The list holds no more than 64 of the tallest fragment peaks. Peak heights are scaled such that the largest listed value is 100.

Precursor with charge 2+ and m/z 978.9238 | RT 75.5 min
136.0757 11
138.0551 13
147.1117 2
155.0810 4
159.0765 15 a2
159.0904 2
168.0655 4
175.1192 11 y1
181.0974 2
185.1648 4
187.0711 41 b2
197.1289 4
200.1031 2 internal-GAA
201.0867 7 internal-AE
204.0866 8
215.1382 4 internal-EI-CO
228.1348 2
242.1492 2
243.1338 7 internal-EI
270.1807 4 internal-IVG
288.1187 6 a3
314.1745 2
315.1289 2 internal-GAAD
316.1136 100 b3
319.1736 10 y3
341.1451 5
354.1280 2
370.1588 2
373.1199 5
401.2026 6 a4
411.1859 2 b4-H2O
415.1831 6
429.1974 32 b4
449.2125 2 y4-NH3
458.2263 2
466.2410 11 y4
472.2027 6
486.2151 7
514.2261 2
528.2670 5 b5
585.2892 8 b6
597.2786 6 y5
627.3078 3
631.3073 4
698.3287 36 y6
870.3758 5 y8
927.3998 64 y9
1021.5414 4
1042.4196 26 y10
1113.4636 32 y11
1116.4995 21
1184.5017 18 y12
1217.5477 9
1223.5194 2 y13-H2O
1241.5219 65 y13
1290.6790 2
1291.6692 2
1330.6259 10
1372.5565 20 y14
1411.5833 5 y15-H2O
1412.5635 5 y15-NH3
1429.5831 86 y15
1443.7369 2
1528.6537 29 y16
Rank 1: DAEIVGMGAADGGDTMFGSR
Posterior probability: 0.99
Modified residues: none | Calculated monoisotopic mass: 1955.8353 Da | Precursor error: -1.2 ppm | Share of listed intensity explained: 81% | Bonds covered: 16 of 19 | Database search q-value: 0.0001 | Protein's organism: Dreissena polymorpha | Measured neutral mass: 1955.833 Da | Stretches of unproven order: D1-A2, G13-D14, G18-S19

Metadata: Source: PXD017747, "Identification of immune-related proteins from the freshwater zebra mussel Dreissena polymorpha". The sample originates from Dreissena polymorpha. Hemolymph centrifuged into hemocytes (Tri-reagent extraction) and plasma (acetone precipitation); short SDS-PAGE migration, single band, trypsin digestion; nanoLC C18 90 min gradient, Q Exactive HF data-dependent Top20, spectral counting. Enzymatic digestion was performed using trypsin. Instrument | Q Exactive HF.